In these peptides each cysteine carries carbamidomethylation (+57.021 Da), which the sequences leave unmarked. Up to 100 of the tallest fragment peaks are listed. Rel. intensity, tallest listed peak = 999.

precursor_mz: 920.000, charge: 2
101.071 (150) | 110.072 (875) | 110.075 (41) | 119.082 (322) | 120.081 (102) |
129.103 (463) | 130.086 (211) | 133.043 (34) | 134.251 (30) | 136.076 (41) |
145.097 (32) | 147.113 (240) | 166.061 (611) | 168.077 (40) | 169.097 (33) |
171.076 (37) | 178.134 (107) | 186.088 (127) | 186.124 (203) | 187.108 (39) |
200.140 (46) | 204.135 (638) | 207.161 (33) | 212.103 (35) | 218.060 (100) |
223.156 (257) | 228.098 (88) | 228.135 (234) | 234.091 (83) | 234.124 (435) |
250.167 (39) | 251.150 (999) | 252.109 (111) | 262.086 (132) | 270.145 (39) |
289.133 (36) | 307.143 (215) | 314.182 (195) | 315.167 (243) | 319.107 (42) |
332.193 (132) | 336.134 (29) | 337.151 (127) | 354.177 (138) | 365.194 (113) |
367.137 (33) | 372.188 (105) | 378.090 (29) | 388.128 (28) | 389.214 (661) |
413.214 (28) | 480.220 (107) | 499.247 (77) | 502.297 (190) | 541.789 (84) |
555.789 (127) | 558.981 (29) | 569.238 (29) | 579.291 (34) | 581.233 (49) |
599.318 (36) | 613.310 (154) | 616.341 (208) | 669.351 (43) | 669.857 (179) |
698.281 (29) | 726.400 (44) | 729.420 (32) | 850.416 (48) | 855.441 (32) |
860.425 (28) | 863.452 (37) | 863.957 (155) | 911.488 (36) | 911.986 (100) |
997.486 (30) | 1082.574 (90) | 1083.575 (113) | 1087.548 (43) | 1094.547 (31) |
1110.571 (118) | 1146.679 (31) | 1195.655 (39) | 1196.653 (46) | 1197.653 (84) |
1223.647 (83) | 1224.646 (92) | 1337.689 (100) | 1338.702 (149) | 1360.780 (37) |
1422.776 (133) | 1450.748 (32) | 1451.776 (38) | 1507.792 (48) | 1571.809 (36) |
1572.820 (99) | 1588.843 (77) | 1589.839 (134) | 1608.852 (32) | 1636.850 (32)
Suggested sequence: IHNDVDRFLINLGQGK (99%)
Elemental formula: C81H131N25O24
Calculated monoisotopic mass: 1837.9799 Da
Matched intensity: 65%
From protein: Galectin-2 (Lgals2, Q9CQW5)
Location: 24-39
Neutral mass: 1837.985 Da
Order not shown by the fragments: D6-R7
Ion assignments: Imm-Q at 101.071; Imm-H at 110.072; Imm-F at 120.081; y1-H2O at 129.103; y1-NH3 at 130.086; y1 at 147.113; int. GQ at 186.088; y2-H2O at 186.124; y2-NH3 at 187.108; int. IN-CO at 200.140; y2 at 204.135; a2 at 223.156; int. IN at 228.135; b2 at 251.150; int. HN at 252.109; y3-H2O at 314.182; y3-NH3 at 315.167; y3 at 332.193; b3 at 365.194; int. HND at 367.137; y4-NH3 at 372.188; y4 at 389.214; int. NLGQ at 413.214; b4 at 480.220; b8 2+ at 499.247; y5 at 502.297; b9 2+ at 555.789; b5 at 579.291; y6-NH3 at 599.318; y6 at 616.341; b11 2+ at 669.351; y7 at 729.420; b7 at 850.416; y15 2+ at 863.452; precursor-NH3 2+ at 911.488; b8 at 997.486; a9 at 1082.574; a9 isotope at 1083.575; b9 at 1110.571; a10 at 1195.655; a10 isotope at 1196.653; b10 at 1223.647; b10 isotope at 1224.646; b11 at 1337.689; b11 isotope at 1338.702; b13 at 1507.792; y14-NH3 at 1571.809; y14 at 1588.843; y14 isotope at 1589.839

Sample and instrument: The biological material was derived from Mus musculus. Recorded for this sample: fraction: SAX fraction pH 3. The digest was prepared with trypsin. MS/MS fragmentation: HCD.